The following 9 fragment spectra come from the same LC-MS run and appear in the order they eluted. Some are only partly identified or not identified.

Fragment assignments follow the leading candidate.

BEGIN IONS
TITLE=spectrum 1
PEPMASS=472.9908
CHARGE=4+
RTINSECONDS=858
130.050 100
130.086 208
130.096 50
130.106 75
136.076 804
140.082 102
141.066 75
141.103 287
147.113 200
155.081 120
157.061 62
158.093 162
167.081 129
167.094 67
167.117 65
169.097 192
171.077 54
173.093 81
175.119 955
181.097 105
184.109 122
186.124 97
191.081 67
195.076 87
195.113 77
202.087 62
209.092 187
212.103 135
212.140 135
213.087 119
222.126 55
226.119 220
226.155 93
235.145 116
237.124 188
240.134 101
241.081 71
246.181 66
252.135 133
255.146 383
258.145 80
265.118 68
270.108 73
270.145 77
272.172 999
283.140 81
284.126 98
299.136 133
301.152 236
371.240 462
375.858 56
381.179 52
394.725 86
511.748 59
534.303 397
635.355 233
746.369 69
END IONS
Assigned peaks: y(2) = 272.172, y(1) = 175.119, Y immonium = 136.076, y(3) = 371.240, y(4) = 534.303, y(2)-NH3 = 255.146, internal-PA-CO = 141.103, b(2) = 301.152, y(5) = 635.355, internal-PA = 169.097, internal-TY-CO = 237.124, y(1)-NH3 = 158.093, internal-PN = 212.103, internal-PAT-H2O = 252.135, internal-PNS = 299.136, internal-PN-CO = 184.109, internal-AT-H2O = 155.081, internal-DP = 213.087, internal-EK-H2O = 240.134, b(2)-NH3 = 284.126, b(1) = 186.124, internal-KP = 226.155, b(2)-H2O = 283.140, internal-AT = 173.093, internal-EK = 258.145, internal-PAT = 270.145, y(13)++ = 746.369, internal-TY = 265.118, b(10)+++ = 375.858, b(3)-NH3 = 381.179
Call: (cam)-KDPNSEKPATETYVPR
Confidence in the match: tentative, 55%
Other possibilities: K(cam)DPNSEKPATETYVPR [doubtful, 15%]; something else [doubtful, 30%]
Too few site-determining ions to place the modification firmly.

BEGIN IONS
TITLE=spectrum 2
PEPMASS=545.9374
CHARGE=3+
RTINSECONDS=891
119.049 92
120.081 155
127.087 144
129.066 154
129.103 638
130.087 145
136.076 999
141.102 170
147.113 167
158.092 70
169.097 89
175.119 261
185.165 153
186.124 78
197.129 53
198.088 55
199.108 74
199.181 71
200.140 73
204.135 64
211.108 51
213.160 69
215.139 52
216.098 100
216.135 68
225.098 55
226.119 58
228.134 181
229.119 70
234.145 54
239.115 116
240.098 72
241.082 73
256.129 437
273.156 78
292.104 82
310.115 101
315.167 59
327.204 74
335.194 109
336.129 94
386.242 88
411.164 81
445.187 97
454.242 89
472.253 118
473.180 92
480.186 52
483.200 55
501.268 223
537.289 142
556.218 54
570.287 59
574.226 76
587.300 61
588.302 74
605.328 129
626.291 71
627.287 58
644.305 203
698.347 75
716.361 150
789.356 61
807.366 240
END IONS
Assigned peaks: Y immonium = 136.076, y(1)-H2O = 129.103, b(2)-NH3 = 256.129, y(7) = 807.366, b(4) = 501.268, y(6) = 644.305, y(1) = 147.113, b(6) = 716.361, y(1)-NH3 = 130.087, y(4) = 472.253, internal-HT = 239.115, y(3) = 335.194, internal-GDH = 310.115, internal-SQ = 216.098, internal-YGDH = 473.180, y(4)-H2O = 454.242, b(3) = 386.242, internal-GDHT = 411.164, b(2) = 273.156, b(6)-H2O = 698.347, b(5) = 588.302, y(6)-H2O = 626.291, internal-LD = 229.119, y(2)-H2O = 216.135, y(7)-H2O = 789.356, b(5)-H2O = 570.287, internal-SQ-H2O = 198.088, y(2) = 234.145
Call: (cam)-SKLDSQIYGDHTSK
Confidence in the match: tentative, 40%
Other possibilities: SK(cam)LDSQIYGDHTSK [doubtful, 30%]; something else [doubtful, 30%]
Too few site-determining ions to place the modification firmly.

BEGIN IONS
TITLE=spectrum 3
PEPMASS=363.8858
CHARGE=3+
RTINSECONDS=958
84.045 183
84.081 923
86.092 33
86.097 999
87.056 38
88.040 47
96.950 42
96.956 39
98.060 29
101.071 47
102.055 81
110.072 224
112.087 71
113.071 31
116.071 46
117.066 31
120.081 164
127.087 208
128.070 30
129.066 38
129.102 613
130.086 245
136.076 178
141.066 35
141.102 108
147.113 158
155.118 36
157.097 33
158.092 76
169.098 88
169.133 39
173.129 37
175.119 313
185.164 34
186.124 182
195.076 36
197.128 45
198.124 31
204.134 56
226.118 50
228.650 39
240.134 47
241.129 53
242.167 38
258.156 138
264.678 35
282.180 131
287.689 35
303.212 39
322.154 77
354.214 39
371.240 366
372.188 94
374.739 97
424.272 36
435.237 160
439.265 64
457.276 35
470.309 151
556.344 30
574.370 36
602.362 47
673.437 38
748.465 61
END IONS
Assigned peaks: L/I immonium = 86.097, y(3)-CH4SO = 371.240, y(1) = 175.119, y(3) = 435.237, y(4)-CH4SO = 470.309, y(2)-CH4SO = 258.156, b(2)-NH3 = 282.180, b(2)-H2O++ = 141.102, y(2) = 322.154, y(1)-NH3 = 158.092, R-NH3 immonium = 112.087, b(4)-H2O = 439.265, b(4) = 457.276, b(5) = 556.344
Call: IK(cam)GTVVLM(ox)R
Confidence in the match: tentative, 45%
Other possibilities: (cam)-IKGTVVLM(ox)R [doubtful, 15%]; something else [tentative, 40%]
Too few site-determining ions to place the modification firmly.

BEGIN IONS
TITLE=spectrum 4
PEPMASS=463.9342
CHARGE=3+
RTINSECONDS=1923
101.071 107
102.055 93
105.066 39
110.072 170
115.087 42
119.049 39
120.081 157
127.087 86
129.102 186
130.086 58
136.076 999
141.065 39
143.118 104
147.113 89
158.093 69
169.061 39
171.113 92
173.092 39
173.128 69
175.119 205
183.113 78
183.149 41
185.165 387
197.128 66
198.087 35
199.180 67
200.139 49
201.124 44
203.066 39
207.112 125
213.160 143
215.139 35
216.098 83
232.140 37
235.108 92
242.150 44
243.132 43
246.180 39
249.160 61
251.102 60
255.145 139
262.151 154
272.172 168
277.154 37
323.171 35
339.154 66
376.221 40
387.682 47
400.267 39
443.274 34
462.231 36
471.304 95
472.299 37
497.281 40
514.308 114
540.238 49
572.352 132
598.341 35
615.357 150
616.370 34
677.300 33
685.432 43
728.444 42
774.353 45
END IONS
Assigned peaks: Y immonium = 136.076, a(2) = 185.165, y(1) = 175.119, y(2) = 272.172, y(5) = 615.357, b(2) = 213.160, y(2)-NH3 = 255.145, internal-YA-CO = 207.112, y(4) = 514.308, Q immonium = 101.071, internal-YA = 235.108, internal-SQ = 216.098, y(1)-NH3 = 158.093, internal-IT-H2O = 197.128, internal-IY-CO = 249.160, internal-QI = 242.150, y(6) = 728.444, b(3) = 376.221, y(4)-NH3 = 497.281, internal-TA = 173.092, internal-IY = 277.154, internal-IT = 215.139, internal-SQ-H2O = 198.087, y(3) = 443.274
Call: VIYASQITAK(carb)PR
Confidence in the match: tentative, 45%
Other possibilities: VIYASQLTAK(carb)PR [tentative, 45%]
The sequence fits with Ile and with Leu.

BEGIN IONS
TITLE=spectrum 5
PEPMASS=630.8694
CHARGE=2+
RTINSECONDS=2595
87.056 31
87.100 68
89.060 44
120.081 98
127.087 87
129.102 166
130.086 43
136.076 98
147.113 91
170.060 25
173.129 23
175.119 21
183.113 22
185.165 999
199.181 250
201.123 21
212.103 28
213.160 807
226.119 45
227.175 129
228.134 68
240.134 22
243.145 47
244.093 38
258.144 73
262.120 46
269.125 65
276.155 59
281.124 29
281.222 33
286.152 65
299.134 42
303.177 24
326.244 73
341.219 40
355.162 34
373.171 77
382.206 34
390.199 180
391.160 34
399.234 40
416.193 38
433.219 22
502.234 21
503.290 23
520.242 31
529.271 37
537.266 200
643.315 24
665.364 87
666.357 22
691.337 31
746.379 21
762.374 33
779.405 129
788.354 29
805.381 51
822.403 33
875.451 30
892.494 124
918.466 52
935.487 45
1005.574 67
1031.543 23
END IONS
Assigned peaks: y(4) = 537.266, y(3) = 390.199, y(1)-H2O = 129.102, y(6) = 779.405, y(7) = 892.494, F immonium = 120.081, y(1) = 147.113, y(5) = 665.364, y(3)-NH3 = 373.171, y(2)-H2O = 258.144, y(8) = 1005.574, y(2) = 276.155, y(1)-NH3 = 130.086, internal-ILN = 341.219, internal-FNE = 391.160, y(6)-NH3 = 762.374, y(4)-NH3 = 520.242, N immonium = 87.056, y(8)++ = 503.290
Call: (carb)-VLILNKFNEK
Confidence in the match: tentative, 55%
Other possibilities: VLILNK(carb)FNEK [doubtful, 25%]; something else [doubtful, 20%]
Too few site-determining ions to place the modification firmly.

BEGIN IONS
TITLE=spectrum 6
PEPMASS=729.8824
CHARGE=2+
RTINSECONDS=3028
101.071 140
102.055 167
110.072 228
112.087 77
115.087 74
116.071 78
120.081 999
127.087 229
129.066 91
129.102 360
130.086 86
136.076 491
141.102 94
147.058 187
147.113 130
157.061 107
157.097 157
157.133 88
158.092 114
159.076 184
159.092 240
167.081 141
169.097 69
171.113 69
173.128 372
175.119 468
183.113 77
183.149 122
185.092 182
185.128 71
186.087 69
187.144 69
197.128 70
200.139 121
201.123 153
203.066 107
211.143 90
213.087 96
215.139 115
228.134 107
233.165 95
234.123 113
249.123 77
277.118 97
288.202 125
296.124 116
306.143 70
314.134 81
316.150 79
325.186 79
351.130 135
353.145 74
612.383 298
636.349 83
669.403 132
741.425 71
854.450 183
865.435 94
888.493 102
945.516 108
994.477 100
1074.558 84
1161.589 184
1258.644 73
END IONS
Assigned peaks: F immonium = 120.081, y(1) = 175.119, a(2) = 173.128, y(5) = 612.383, y(9) = 1161.589, E immonium = 102.055, b(2) = 201.123, y(2) = 288.202, y(1)-NH3 = 158.092, y(7) = 888.493, y(8) = 1074.558, internal-PIN = 325.186, R-NH3 immonium = 112.087, b(2)-H2O = 183.113, y(10) = 1258.644, y(6) = 741.425
Call: SLPSE(cam)FEPINLR
Confidence in the match: leaning, 70%
Other possibilities: something else [doubtful, 30%]

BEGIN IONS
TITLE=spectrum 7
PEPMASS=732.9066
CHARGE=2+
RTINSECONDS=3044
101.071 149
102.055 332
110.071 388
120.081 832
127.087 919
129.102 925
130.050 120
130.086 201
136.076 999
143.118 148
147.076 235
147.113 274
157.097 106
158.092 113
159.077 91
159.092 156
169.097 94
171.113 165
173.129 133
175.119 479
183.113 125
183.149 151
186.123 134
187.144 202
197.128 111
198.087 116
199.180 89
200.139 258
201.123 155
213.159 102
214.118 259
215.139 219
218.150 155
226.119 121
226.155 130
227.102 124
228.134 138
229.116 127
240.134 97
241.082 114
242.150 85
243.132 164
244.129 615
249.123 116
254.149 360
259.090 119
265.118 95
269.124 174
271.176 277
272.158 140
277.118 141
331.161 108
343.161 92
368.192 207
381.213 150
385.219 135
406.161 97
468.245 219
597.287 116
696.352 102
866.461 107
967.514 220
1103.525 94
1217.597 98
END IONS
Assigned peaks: Y immonium = 136.076, y(1)-H2O = 129.102, b(2)-NH3 = 254.149, E immonium = 102.055, b(2) = 271.176, y(1) = 147.113, y(2)-H2O = 200.139, y(9) = 967.514, y(4) = 468.245, b(3)-NH3 = 368.192, y(1)-NH3 = 130.086, y(2) = 218.150, y(2)-NH3 = 201.123, y(3) = 381.213, internal-ITG = 272.158, b(3) = 385.219, y(5) = 597.287, y(8) = 866.461, y(6) = 696.352
Call: (carb)-VKNITGLVESYAK
Confidence in the match: tentative, 55%
Other possibilities: VK(carb)NITGLVESYAK [doubtful, 35%]
Too few site-determining ions to place the modification firmly.

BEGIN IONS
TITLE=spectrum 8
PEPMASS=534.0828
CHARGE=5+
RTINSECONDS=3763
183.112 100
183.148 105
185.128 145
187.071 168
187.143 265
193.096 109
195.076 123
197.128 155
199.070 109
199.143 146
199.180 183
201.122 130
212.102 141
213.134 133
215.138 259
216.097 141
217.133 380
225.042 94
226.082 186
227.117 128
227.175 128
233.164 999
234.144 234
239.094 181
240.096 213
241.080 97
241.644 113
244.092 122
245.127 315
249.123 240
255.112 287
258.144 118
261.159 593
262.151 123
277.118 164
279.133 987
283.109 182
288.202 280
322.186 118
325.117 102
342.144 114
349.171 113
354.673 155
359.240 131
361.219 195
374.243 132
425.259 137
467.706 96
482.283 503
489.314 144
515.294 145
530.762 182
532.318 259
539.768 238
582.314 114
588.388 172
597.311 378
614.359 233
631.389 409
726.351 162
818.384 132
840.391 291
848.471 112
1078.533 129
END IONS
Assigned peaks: y(4) = 482.283, y(5) = 597.311, y(7) = 840.391, y(2) = 288.202, y(6) = 726.351, y(6)-H2O++ = 354.673, b(2) = 212.102, y(3) = 425.259, y(3)++ = 213.134, b(2)-NH3 = 195.076, b(3)-NH3 = 342.144, y(4)++ = 241.644
Call: NPFLFKSNKFLTLFENEN(deam)GHIR
Confidence in the match: fairly confident, 90%
Explained intensity: 19%
Residues whose order the peaks leave open: N1-P2, F3-E15, I21-R22

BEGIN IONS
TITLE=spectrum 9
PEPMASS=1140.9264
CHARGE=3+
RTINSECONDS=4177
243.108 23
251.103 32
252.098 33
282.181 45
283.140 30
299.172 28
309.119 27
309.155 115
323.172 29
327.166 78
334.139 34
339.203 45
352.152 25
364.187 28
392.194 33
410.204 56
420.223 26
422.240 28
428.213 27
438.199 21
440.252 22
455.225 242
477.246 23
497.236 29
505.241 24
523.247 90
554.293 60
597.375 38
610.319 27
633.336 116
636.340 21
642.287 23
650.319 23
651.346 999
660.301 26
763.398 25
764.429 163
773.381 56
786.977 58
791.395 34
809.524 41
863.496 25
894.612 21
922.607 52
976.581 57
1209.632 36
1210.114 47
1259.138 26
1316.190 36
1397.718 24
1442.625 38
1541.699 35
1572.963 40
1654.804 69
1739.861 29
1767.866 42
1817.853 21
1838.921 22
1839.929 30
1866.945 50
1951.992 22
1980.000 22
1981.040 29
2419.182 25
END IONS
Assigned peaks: y(7) = 651.346, y(5) = 455.225, y(8) = 764.429, internal-PAGT = 327.166, y(6) = 554.293, y(15)++ = 786.977, y(10) = 976.581, b(8)-H2O = 773.381, b(4) = 339.203, b(3) = 282.181, b(8) = 791.395, internal-TSY-H2O = 334.139, internal-N(-nh3)GP = 252.098, internal-SY = 251.103, internal-SYL = 364.187, b(5)-H2O = 422.240, internal-N(-nh3)GPG = 309.119, b(7)-H2O = 610.319, internal-PAGTT = 428.213, y(23)++ = 1259.138, internal-TSY = 352.152, a(8) = 763.398, y(9) = 863.496, internal-PVN(-nh3)GPG = 505.241, internal-NQ = 243.108, b(5) = 440.252, y(5)-NH3 = 438.199
Call: LPAGTTSYLVNQDDEEDLRLVDLVIPVN(-nh3)GPGK
Confidence in the match: doubtful, 30%
Other possibilities: something else [leaning, 70%]

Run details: The digest was prepared with trypsin. Fragmentation by HCD.